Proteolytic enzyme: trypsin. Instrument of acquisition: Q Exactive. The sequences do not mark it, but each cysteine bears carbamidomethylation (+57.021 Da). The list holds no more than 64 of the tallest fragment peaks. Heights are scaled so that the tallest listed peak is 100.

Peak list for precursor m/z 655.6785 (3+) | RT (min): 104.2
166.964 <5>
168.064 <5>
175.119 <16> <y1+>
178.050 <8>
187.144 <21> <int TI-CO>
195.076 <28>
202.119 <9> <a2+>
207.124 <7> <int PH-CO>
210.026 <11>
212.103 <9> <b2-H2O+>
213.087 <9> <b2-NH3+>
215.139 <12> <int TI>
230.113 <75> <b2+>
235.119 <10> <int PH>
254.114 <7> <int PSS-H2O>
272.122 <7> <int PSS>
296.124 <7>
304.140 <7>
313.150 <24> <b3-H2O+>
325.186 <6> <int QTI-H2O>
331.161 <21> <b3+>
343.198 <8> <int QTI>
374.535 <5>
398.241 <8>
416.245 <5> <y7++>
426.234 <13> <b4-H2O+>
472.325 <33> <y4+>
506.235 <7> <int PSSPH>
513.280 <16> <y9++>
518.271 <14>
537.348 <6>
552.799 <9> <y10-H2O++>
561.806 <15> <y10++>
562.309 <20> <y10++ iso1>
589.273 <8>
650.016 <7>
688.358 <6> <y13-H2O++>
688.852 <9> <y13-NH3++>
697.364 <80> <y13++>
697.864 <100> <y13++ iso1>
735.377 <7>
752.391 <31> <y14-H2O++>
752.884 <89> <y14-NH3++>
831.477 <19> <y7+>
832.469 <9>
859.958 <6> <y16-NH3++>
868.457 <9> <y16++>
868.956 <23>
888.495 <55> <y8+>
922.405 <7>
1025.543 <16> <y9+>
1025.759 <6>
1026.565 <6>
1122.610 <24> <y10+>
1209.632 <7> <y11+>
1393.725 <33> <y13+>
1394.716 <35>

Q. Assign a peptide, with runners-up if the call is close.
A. TQTIQPSSPHGPFDLAIR - 0.99

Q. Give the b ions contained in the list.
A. b2 and b3.